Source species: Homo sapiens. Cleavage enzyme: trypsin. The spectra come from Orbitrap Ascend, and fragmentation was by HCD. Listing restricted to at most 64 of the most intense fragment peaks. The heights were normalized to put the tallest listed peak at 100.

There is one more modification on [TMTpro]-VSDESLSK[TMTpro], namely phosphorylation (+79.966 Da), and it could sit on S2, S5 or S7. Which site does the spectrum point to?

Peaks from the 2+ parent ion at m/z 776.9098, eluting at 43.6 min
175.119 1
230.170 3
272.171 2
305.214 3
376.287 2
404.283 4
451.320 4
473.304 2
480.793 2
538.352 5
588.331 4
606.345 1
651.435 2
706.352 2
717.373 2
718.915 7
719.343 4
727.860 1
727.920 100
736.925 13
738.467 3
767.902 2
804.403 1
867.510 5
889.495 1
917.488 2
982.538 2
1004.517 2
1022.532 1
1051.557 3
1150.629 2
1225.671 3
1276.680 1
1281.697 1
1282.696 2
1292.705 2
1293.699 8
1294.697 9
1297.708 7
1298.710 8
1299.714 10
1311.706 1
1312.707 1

The assignment to S2 agrees with y4 at 738.467, y5 at 867.510 and y6 at 982.538, while the assignment to S5 does not. Ion(s) y2 at 538.352, y4 at 738.467 and y5 at 867.510: match for S2, no match for S7. Result: site S2, [TMTpro]-VS[Phospho]DESLSK[TMTpro].

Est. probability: 99%
Matched peaks:
ion	m/z
tag ion	305.214
a1	376.287
b1	404.283
y1	451.320
b2-H3PO4	473.304
y2	538.352
b3-H3PO4	588.331
y3	651.435
b4-H3PO4	717.373
precursor-H3PO4²⁺	727.920
y4	738.467
precursor-H2O²⁺	767.902
b5-H3PO4	804.403
y5	867.510
b6-H3PO4	917.488
y6	982.538
b7-H3PO4	1004.517
y7-H3PO4	1051.557